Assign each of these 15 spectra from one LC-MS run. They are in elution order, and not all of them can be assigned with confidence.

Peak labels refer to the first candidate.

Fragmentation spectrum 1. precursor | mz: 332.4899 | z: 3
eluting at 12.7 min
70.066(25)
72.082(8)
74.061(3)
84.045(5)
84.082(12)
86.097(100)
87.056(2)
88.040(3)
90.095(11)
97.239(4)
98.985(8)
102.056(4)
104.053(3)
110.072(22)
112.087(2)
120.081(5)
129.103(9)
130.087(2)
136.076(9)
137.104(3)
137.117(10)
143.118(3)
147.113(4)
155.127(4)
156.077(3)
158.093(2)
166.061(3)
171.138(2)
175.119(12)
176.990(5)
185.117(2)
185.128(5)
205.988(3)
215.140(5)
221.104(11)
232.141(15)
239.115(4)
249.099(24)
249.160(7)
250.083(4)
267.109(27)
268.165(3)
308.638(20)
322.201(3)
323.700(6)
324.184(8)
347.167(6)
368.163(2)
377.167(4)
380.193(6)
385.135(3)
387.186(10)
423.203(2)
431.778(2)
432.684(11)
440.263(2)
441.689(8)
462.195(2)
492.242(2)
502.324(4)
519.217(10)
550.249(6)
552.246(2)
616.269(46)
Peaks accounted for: y1 +R 175.119, y2 +G 232.141, y3 +D 347.167, y4 +D 462.195, y5 +G 519.217, y6 +P 616.269, y6++ 308.638, y7++ +H 377.167, y8++ +E 441.689, b3 +LEH 380.193, y1-NH3 158.093, y7-H2O++ 368.163, y8-H2O++ 432.684, a2 215.140, internal EH-CO 239.115, internal EH-H2O 249.099, internal EH 267.109, internal PGDD 385.135, imm. P 70.066, imm. E-H2O 84.045, imm. L/I 86.097, imm. D 88.040, imm. E 102.056, imm. H 110.072, imm. R-NH3 112.087
Peptide matches:
1. LEHPGDDGR (0.99)
Mods: none | Elemental formula: C40H62N14O16 | Calculated mass: 994.4468 Da | Error: +1.1 ppm | Intensity explained: 65% | Bonds covered: 8 of 8 | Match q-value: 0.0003 | Residues the ladder does not order: none

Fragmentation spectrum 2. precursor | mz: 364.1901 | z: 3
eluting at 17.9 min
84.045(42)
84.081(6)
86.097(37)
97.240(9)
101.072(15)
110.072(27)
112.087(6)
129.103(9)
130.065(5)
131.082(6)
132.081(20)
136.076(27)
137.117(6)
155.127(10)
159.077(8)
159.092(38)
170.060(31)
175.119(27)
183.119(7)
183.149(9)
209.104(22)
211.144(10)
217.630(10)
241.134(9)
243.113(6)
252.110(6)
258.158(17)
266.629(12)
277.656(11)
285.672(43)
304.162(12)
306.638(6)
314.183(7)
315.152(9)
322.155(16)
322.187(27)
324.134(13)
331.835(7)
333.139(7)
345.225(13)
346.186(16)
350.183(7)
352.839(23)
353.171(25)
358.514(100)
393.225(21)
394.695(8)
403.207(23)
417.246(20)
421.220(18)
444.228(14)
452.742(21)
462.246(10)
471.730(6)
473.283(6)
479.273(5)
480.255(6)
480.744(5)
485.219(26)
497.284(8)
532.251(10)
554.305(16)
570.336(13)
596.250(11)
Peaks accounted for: y1 +R 175.119, y2 +E 304.162, y3 +L 417.246, y4 +H 554.305, y4++ 277.656, y5++ +H 346.186, y6++ +N 403.207, y7++ +V 452.742, y6-NH3++ 394.695, y7-NH3++ 444.228, a2 258.158, precursor-NH3+++ 358.514, imm. E-H2O 84.045, imm. L/I 86.097, imm. H 110.072, imm. R-NH3 112.087, imm. W 159.092
Peptide matches:
1. WVNHHLER (0.99)
Mods: none | Elemental formula: C49H71N17O12 | Calculated mass: 1089.5468 Da | Error: +1.5 ppm | Intensity explained: 43% | Bonds covered: 7 of 7 | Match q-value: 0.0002 | Residues the ladder does not order: none

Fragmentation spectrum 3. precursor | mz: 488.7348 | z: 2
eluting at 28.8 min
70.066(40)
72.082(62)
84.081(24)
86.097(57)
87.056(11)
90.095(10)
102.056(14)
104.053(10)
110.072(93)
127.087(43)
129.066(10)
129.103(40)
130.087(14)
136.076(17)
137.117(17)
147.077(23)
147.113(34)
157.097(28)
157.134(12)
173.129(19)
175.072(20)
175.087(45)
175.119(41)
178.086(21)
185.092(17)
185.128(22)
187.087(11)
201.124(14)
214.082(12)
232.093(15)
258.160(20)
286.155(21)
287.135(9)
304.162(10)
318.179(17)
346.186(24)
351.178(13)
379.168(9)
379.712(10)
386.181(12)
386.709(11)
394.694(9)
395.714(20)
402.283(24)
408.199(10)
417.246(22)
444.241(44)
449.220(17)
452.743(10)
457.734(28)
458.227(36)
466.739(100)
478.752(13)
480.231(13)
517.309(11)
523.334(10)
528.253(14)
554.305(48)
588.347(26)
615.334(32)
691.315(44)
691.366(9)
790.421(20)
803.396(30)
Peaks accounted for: y1 +R 175.119, y4 +SEH 528.253, y5 +Y 691.315, b2 +VW 286.155, b3 +Y 449.220, a2 258.160, imm. V 72.082, imm. E 102.056, imm. H 110.072, imm. Y 136.076
Peptide matches:
1. VWYSEHR (0.75)
2. something else (0.25)

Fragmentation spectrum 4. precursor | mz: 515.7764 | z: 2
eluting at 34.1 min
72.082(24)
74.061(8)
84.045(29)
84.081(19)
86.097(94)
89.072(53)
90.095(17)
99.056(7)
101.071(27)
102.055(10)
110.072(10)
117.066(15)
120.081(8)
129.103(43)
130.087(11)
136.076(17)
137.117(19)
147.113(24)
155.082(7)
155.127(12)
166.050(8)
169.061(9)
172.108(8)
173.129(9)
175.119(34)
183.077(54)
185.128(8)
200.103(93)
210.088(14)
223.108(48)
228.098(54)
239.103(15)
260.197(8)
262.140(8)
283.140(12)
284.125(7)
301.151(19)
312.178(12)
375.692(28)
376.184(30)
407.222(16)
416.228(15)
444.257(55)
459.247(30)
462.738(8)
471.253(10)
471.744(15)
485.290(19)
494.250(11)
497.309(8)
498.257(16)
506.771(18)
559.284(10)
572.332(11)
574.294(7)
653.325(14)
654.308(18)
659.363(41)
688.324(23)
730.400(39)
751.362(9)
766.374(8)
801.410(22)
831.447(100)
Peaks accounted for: y1 +R 175.119, y2 +H 312.178, y3 +F 459.247, y4 +I 572.332, y5 +S 659.363, y6 +A 730.400, y7 +T 831.447, y7++ 416.228, b2 +AQ 200.103, b3 +T 301.151, y7-H2O++ 407.222, y8-H2O++ 471.253, y8-NH3++ 471.744, b2-NH3 183.077, b3-H2O 283.140, b3-NH3 284.125, a2 172.108, precursor-H2O++ 506.771, imm. T 74.061, imm. Q-NH3 84.045, imm. L/I 86.097, imm. Q 101.071, imm. H 110.072, imm. F 120.081
Peptide matches:
1. AQTASIFHR (0.99)
Mods: none | Elemental formula: C45H71N15O13 | Calculated mass: 1029.5356 Da | Error: +2.6 ppm | Intensity explained: 49% | Bonds covered: 7 of 8 | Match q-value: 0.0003 | Residues the ladder does not order: A1-Q2

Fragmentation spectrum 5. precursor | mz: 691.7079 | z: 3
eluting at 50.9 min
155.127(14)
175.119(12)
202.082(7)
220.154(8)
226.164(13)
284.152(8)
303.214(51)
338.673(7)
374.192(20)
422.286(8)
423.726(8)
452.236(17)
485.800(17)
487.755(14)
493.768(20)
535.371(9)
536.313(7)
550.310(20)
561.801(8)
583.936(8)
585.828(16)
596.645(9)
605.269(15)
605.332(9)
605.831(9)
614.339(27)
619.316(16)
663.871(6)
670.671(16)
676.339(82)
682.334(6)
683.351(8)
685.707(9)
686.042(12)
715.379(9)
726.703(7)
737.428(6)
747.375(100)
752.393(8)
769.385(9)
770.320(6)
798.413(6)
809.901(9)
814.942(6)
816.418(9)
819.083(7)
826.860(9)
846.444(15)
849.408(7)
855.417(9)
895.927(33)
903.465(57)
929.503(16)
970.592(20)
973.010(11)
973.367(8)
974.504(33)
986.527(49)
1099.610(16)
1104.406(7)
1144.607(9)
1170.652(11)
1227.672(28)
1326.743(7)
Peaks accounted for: y1 +R 175.119, y2 +K 303.214, y6 619.316, y7 +G 676.339, y7++ 338.673, y8 +A 747.375, y8++ 374.192, y9 +V 846.444, y9++ 423.726, y10 +G 903.465, y10++ 452.236, y11 +A 974.504, y11++ 487.755, y13 +GL 1144.607, y18++ 814.942, y21++ +STQ 973.010, b7 715.379, b8 +T 816.418, b9 +L 929.503, b10 +G 986.527, b10++ 493.768, b11 +L 1099.610, b11++ 550.310, b12 +A 1170.652, b12++ 585.828, b13 +G 1227.672, b13++ 614.339, b14 +V 1326.743, b14++ 663.871, b8-H2O 798.413, b13-H2O++ 605.332, b13-NH3++ 605.831, precursor-H2O+++ 685.707, internal GGS 202.082, precursor-H2O+++ iso1 686.042
Peptide matches:
1. KSTQAQATLGLAGVAGGSGDKR (0.99)
Mods: none | Elemental formula: C85H149N29O31 | Calculated mass: 2072.0974 Da | Error: +2.1 ppm | Intensity explained: 72% | Bonds covered: 14 of 21 | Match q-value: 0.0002 | Residues the ladder does not order: S2-Q4, A5-A7, G17-D20

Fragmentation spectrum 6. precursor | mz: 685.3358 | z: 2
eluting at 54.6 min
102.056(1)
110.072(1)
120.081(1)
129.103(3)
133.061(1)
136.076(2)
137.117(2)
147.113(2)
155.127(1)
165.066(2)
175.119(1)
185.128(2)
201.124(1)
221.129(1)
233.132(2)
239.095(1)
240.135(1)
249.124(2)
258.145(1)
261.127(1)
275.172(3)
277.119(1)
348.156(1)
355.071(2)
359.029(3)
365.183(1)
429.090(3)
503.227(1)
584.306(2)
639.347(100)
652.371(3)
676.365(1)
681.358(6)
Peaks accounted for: y1 +K 147.113, y5 584.306, y6 +P 681.358, b2 +M[Oxidation]L 261.127, b4 +NQ 503.227, y1-H2O 129.103, a2 233.132
Peptide matches:
1. M[Oxidation]LNQWPPPQDK (0.90)
Mods: oxidation on M1 | Elemental formula: C61H92N16O18S | Calculated mass: 1368.6496 Da | Error: +5.4 ppm | Intensity explained: 11% | Bonds covered: 5 of 10 | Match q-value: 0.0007 | Residues the ladder does not order: M1-L2, N3-Q4, P7-D10

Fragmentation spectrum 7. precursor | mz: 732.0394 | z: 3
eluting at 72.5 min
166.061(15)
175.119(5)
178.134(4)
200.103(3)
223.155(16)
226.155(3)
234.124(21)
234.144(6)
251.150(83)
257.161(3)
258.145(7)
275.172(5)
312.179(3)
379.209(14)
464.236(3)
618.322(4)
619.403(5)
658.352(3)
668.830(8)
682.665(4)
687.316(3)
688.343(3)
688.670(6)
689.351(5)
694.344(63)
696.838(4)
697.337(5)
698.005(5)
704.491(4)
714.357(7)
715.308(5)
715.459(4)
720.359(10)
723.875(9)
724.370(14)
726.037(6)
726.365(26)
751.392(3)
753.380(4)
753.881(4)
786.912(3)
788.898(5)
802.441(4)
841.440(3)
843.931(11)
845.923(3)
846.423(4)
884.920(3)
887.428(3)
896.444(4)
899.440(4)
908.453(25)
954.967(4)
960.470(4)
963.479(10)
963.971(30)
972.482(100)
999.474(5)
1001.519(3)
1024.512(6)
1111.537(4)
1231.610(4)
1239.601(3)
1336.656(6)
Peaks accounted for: y2 +QK 275.172, y5 +NTQ 618.322, y6 +A 689.351, y7 +L 802.441, y11++ 658.352, y12++ +W 751.392, y13++ +A 786.912, y14++ +N 843.931, y15++ +E 908.453, y16++ +Q 972.482, y17+++ +H 694.344, b2 +LH 251.150, b3 +Q 379.209, b11++ 696.838, b12++ +L 753.380, b13++ +A 788.898, b14++ +N 845.923, b15++ +T 896.444, b16++ +Q 960.470, y2-H2O 257.161, y2-NH3 258.145, y15-H2O++ 899.440, y16-H2O++ 963.479, y16-NH3++ 963.971, a2 223.155, precursor-H2O+++ 726.037, precursor-NH3+++ 726.365, b11++ iso1 697.337, b12++ iso1 753.881, b14++ iso1 846.423
Peptide matches:
1. LHQENAWLRDELANTQQK (0.99)
Mods: none | Elemental formula: C94H148N30O31 | Calculated mass: 2193.0927 Da | Error: +1.7 ppm | Intensity explained: 70% | Bonds covered: 13 of 17 | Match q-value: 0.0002 | Residues the ladder does not order: L8-E11, Q17-K18

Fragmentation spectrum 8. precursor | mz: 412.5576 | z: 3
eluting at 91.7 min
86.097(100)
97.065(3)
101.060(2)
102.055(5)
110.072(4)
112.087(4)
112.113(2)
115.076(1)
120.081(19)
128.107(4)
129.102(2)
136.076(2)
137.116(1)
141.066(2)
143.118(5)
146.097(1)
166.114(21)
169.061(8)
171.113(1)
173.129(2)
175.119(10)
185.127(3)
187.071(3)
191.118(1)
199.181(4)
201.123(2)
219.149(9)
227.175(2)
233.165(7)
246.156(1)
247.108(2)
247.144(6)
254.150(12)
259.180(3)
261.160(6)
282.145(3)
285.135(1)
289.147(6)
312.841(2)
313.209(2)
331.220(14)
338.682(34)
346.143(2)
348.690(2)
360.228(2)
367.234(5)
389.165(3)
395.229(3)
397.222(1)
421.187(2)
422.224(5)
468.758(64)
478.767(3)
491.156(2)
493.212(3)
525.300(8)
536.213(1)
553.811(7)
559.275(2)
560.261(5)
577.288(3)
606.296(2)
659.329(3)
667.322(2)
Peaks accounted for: y1 +R 175.119, y2 +R 331.220, y2++ 166.114, y4 +MD 577.288, y4++ 289.147, y5++ +V 338.682, y7++ +LF 468.758, y7+++ 312.841, y8++ +I 525.300, y9++ +G 553.811, b2 +EG 187.071, y2-H2O 313.209, y4-H2O 559.275, y4-NH3 560.261, y5-NH3 659.329, b2-H2O 169.061, b3-H2O 282.145, b4-H2O 395.229, a1 102.055, internal GI-CO 143.118, internal GI 171.113, internal IL-CO 199.181, internal FV-CO 219.149, internal IL 227.175, internal LF-CO 233.165, internal FV 247.144, internal LF 261.160, internal VMD 346.143, internal LFV 360.228, internal FVMD 493.212, imm. L/I 86.097, imm. R-NH3 112.087, imm. F 120.081
Peptide matches:
1. EGILFVMDRR (0.99)
Mods: none | Elemental formula: C54H90N16O15S | Calculated mass: 1234.6492 Da | Error: +1.4 ppm | Intensity explained: 83% | Bonds covered: 7 of 9 | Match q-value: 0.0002 | Residues the ladder does not order: L4-F5, M7-D8

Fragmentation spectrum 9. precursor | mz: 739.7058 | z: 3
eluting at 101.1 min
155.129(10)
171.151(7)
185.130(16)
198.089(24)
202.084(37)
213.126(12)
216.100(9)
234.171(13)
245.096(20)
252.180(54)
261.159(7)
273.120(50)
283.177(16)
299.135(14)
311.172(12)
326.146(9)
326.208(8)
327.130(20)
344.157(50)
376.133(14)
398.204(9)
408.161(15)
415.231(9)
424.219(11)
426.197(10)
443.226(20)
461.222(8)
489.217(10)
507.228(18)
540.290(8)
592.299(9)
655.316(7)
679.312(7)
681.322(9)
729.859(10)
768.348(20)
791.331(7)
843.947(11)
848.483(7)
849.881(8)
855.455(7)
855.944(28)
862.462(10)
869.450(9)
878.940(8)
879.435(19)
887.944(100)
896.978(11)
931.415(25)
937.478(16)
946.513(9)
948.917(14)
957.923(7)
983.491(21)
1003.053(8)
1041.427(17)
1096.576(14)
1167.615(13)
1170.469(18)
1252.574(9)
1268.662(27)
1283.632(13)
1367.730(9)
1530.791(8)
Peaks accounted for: y5 540.290, y6 +D 655.316, y8 +TL 869.450, y9 +N 983.491, y10 +L 1096.576, y11 +A 1167.615, y12 +T 1268.662, y13 +V 1367.730, y14 +Y 1530.791, y16++ +PM[Oxidation] 887.944, y17++ +V 937.478, b2 +SN 202.084, b3 +A 273.120, b4 +A 344.157, b5 +V 443.226, y16-CH4SO++ 855.944, y16-H2O++ 878.940, y16-NH3++ 879.435, b4-H2O 326.146, b4-NH3 327.130, b5-NH3 426.197, a5 415.231, internal AL 185.130, internal NT-H2O 198.089, internal NT 216.100, internal PM[Oxidation] 245.096, internal PM[Oxidation]Y 408.161, internal VPM[Oxidation]Y 507.228, internal PM[Oxidation]YVTA 679.312
Peptide matches:
1. SNAAVPM[Oxidation]YVTALNTLDNHAAK (0.99)
Mods: oxidation on M7 | Elemental formula: C95H153N27O32S | Calculated mass: 2216.0896 Da | Error: +2.7 ppm | Intensity explained: 58% | Bonds covered: 13 of 20 | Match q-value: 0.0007 | Residues the ladder does not order: S1-N2, P6-M7, T14-L15, N17-K21

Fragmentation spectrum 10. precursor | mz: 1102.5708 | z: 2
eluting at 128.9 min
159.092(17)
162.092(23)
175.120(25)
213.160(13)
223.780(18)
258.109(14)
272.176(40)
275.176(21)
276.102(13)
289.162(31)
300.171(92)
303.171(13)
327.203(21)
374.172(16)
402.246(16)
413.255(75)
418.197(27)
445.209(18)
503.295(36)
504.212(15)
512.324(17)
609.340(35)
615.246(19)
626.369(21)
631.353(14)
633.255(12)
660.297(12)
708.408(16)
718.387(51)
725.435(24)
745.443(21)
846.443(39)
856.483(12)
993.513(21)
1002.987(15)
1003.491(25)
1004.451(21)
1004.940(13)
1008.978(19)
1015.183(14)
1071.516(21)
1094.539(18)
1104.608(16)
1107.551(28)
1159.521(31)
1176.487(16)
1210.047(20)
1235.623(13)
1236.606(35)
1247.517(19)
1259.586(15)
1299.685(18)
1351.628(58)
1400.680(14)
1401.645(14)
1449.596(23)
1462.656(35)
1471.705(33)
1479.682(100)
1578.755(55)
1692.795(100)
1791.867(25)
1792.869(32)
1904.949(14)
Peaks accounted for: y1 +R 175.120, y2 +N 289.162, y3 +L 402.246, y4 +T 503.295, y5 +Q 631.353, y6 +S 718.387, y7 +Q 846.443, y8 +F 993.513, y9 +N 1107.551, y10 +E 1236.606, y11 +D 1351.628, y12 +Q 1479.682, y13 +V 1578.755, y14 +N 1692.795, y15 +V 1791.867, y16 +L 1904.949, b2 +WL 300.171, b3 +L 413.255, b4 +V 512.324, b5 +N 626.369, b6 +V 725.435, y12-NH3 1462.656, b5-NH3 609.340, b6-NH3 708.408, a2 272.176, internal LV 213.160, internal LVN 327.203, imm. W 159.092, y15 iso1 1792.869
Peptide matches:
1. WLLVNVQDENFQSQTLNR (0.90)
Mods: none | Elemental formula: C97H150N28O31 | Calculated mass: 2203.1022 Da | Error: +11.3 ppm | Intensity explained: 63% | Bonds covered: 16 of 17 | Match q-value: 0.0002 | Residues the ladder does not order: W1-L2

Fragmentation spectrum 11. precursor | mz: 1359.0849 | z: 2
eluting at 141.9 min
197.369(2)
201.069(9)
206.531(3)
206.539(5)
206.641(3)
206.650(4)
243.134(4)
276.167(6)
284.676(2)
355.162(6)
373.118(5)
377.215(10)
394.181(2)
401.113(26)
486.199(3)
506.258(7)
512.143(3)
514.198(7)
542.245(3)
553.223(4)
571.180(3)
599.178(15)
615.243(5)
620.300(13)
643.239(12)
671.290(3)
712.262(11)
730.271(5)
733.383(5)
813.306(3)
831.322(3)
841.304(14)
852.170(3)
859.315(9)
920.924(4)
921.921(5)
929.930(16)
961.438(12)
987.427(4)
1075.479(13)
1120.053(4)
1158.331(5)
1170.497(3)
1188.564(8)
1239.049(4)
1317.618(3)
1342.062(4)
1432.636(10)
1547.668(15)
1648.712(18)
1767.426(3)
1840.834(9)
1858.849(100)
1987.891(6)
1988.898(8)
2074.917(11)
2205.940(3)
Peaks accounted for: y2 +TR 276.167, y3 +T 377.215, y4 +E 506.258, y5 +N 620.300, y6 +L 733.383, y7 +C[Nethylmaleimide] 961.438, y8 +N 1075.479, y9 +L 1188.564, y10 +E 1317.618, y11 +D 1432.636, y12 +D 1547.668, y13 +T 1648.712, y15 +PL 1858.849, y15++ 929.930, y16 +E 1987.891, y17 +S 2074.917, b3 +DGC[Nethylmaleimide] 401.113, b4 +I 514.198, b5 +E 643.239, b6 +S 730.271, b7 +E 859.315, b10 +PLT 1170.497, y15-H2O 1840.834, y15-H2O++ 920.924, b6-H2O 712.262, b7-H2O 841.304, a3 373.118, a4 486.199, a5 615.243, a7 831.322, internal IE 243.134, internal PLTDD 542.245, internal PLTDDE 671.290, y16 iso1 1988.898
Peptide matches:
1. DGC[Nethylmaleimide]IESEPLTDDELNC[Nethylmaleimide]LNETTR (0.99)
Mods: N-ethylmaleimide on C3 and N-ethylmaleimide on C16 | Elemental formula: C110H173N29O47S2 | Calculated mass: 2716.1480 Da | Error: +2.7 ppm | Intensity explained: 79% | Bonds covered: 17 of 21 | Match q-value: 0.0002 | Residues the ladder does not order: D1-C3, P8-L9, T21-R22

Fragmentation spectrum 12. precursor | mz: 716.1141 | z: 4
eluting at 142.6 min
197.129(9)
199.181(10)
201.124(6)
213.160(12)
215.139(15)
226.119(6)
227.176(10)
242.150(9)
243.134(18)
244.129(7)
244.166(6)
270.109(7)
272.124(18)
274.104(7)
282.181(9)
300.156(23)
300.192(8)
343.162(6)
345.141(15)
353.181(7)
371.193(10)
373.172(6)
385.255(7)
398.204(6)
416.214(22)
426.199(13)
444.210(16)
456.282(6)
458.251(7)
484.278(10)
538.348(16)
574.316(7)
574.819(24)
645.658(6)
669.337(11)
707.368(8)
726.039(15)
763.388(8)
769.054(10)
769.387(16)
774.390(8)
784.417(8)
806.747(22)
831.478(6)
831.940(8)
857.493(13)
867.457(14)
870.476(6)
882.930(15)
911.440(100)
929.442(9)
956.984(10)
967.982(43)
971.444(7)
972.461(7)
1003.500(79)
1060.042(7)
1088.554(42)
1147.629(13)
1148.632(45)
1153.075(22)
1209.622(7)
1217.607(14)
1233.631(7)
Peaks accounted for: y4 538.348, y6 +MD 784.417, y15++ 882.930, y16++ +G 911.440, y17++ +I 967.982, y17+++ 645.658, y18++ +A 1003.500, y18+++ 669.337, y19++ +I 1060.042, y20++ +G 1088.554, y20+++ 726.039, y21++ +E 1153.075, y21+++ 769.054, y22++ +I 1209.622, y22+++ 806.747, b4 345.141, b5 +V 444.210, b3-H2O 270.109, b5-H2O 426.199, b20-H2O++ 956.984, a5 416.214, internal IL-CO 199.181, internal VI 213.160, internal IE-CO 215.139, internal IL 227.176, internal GIA 242.150, internal IE 243.134, internal DGV 272.124, internal TDG 274.104, internal IEG 300.156, internal IGGD 343.162, internal EGIA 371.193, internal TDGV 373.172, y21+++ iso1 769.387
Peptide matches:
1. ATDGVIEGIAIGGDRYPGSTFMDHILR (0.90)
Mods: none | Elemental formula: C125H197N35O40S | Calculated mass: 2860.4178 Da | Error: +3.3 ppm | Intensity explained: 68% | Bonds covered: 11 of 26 | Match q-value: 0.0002 | Residues the ladder does not order: A1-G4, G13-F21, M22-D23, H24-R27

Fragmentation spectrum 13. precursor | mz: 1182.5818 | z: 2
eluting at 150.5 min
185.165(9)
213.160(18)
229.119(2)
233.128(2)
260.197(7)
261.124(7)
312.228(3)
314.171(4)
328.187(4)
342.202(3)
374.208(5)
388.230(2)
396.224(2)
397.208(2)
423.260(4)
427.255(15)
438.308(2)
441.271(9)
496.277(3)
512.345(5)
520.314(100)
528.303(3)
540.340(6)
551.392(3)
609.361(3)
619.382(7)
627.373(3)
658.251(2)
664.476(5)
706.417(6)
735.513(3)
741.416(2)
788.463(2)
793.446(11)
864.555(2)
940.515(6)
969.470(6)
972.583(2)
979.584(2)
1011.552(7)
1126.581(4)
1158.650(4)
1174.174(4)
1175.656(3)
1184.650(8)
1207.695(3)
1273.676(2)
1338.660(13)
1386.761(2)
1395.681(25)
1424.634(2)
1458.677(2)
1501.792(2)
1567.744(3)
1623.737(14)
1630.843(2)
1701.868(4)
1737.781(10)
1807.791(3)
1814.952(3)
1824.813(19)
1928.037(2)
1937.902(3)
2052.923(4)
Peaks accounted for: y2 +IK 260.197, y3 +Y 423.260, y4 +P 520.314, y5 +V 619.382, y6 +S 706.417, y7 +S 793.446, y8 +F 940.515, y9 +A 1011.552, y10 +D 1126.581, y12 +PD 1338.660, y13 +G 1395.681, y14 +C[Nethylmaleimide] 1623.737, y15 +N 1737.781, y16 +S 1824.813, y17 +L 1937.902, y18 +D 2052.923, b2 +LV 213.160, b3 +V 312.228, b4 +D 427.255, b5 +L 540.340, b6 +S 627.373, b7 +N 741.416, b8 +C[Nethylmaleimide] 969.470, b13 1424.634, y16-NH3 1807.791, b6-H2O 609.361, a2 185.165, a5 512.345, internal DL 229.119, internal PY-CO 233.128, internal PY 261.124, internal VVD 314.171, internal VDL 328.187, internal PYI 374.208
Peptide matches:
1. LVVDLSNC[Nethylmaleimide]GPDDAFSSVPYIK (0.99)
Mods: N-ethylmaleimide on C8 | Elemental formula: C106H162N24O35S | Calculated mass: 2363.1355 Da | Error: +5.7 ppm | Intensity explained: 79% | Bonds covered: 17 of 20 | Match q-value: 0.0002 | Residues the ladder does not order: L1-V2, P10-D11, I20-K21
Likely also present: KPLVIIAEDIDGEALSTLVVNR [z=2] - y3 388.230, b4 438.308, b5 551.392, b6 664.476, b7 735.513, y7 788.463, b8 864.555, y9 972.583, b9 979.584, y11 1158.650, b11 1207.695, y12 1273.676, y13 1386.761, y14 1501.792, y16 1701.868, y17 1814.952, y18 1928.037

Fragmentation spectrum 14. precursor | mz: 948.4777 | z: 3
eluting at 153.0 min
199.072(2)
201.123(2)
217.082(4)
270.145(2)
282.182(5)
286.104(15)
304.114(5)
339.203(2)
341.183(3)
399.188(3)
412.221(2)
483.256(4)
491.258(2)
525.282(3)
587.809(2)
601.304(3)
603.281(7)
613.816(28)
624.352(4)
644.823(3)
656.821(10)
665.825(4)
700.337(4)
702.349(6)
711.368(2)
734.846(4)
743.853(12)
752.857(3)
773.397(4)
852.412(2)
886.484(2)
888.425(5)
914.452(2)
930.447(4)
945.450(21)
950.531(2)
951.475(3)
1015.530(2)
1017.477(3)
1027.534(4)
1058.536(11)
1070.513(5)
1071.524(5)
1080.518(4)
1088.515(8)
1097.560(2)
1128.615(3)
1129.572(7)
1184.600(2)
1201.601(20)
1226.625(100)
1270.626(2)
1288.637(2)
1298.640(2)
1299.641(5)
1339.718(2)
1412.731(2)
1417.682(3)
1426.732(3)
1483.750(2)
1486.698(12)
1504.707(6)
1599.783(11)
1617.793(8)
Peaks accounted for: y4 603.281, y5 +V 702.349, y6 +W 888.425, y7 +G 945.450, y8 +L 1058.536, y9 +A 1129.572, y10 +P 1226.625, y10++ 613.816, y11 +I 1339.718, y12 +S 1426.732, b8 930.447, b9 +S 1017.477, b10 +A 1088.515, b11 +I 1201.601, b11++ 601.304, b12 +S 1288.637, b12++ 644.823, b13 +E 1417.682, b14 +S 1504.707, b14++ 752.857, b15 +I 1617.793, b10-H2O 1070.513, b12-H2O 1270.626, b13-H2O++ 700.337, b14-H2O 1486.698, b14-H2O++ 743.853, b15-H2O 1599.783, internal SE-H2O 199.072, internal LS 201.123, internal SE 217.082, internal IPA 282.182, internal SES-H2O 286.104, internal SES 304.114, internal PALG 339.203, internal PALGW 525.282, internal PALGWV 624.352, b10-H2O iso1 1071.524
Peptide matches:
1. SSPFFNHLSAISESIPALGWVC[Nethylmaleimide]VEK (0.99)
Mods: N-ethylmaleimide on C22 | Elemental formula: C131H195N31O38S | Calculated mass: 2842.4000 Da | Error: +4.0 ppm | Intensity explained: 81% | Bonds covered: 14 of 24 | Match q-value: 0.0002 | Residues the ladder does not order: S1-L8, C22-K25

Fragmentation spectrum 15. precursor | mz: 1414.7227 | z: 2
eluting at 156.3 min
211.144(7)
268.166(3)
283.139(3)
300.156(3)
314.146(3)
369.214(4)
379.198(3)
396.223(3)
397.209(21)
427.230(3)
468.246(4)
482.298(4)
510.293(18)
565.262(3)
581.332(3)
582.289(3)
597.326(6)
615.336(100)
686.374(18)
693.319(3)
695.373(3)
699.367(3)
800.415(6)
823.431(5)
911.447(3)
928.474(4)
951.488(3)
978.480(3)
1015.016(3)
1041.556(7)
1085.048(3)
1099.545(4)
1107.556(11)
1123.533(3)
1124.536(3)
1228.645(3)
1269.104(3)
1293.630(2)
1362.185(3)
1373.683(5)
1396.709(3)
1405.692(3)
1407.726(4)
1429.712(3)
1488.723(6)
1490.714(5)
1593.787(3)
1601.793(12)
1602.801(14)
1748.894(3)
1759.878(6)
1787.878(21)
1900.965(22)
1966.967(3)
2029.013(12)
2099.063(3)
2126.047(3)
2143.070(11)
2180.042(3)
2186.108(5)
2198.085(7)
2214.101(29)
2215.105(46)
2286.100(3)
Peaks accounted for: y6 615.336, y7 +A 686.374, y8 +N 800.415, y9 +Q 928.474, y10 +L 1041.556, b7 699.367, b10 +YNF 1123.533, b12 +IH 1373.683, b13 +D 1488.723, b14 +L 1601.793, b15 +W 1787.878, b16 +L 1900.965, b17 +Q 2029.013, b17++ 1015.016, b18 +N 2143.070, b19 +A 2214.101, b19++ 1107.556, b24++ 1362.185, y6-H2O 597.326, y9-NH3 911.447, b18-NH3 2126.047, a15 1759.878, a19 2186.108, precursor-H2O++ 1405.692, internal PI 211.144, internal PIG 268.166, internal NAP 283.139, internal IGE 300.156, internal QNA 314.146, internal NAPI 396.223, internal PIGE 397.209, internal LQNA 427.230, internal PIGEL 510.293, b10 iso1 1124.536, b14 iso1 1602.801, b19 iso1 2215.105
Peptide matches:
1. VAVSDNLYNFIHDLWLQNAPIGELS (0.99)
Mods: none | Elemental formula: C130H194N32O39 | Calculated mass: 2827.4181 Da | Error: +4.5 ppm | Intensity explained: 82% | Bonds covered: 11 of 24 | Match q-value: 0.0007 | Residues the ladder does not order: V1-L7, Y8-F10, I11-H12, P20-L24

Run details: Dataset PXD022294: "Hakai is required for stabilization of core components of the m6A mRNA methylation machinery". Taxon: Drosophila melanogaster. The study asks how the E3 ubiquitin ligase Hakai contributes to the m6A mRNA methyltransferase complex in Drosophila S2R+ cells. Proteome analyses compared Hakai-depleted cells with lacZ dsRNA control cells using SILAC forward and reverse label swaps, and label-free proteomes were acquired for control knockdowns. Experimental condition: strain: S2R+; material: cells; silac mix: Hakai knockdown (heavy) vs lacZ control knockdown (light), forward. The digesting enzyme was trypsin. Spectra were recorded on Q Exactive Plus using HCD fragmentation.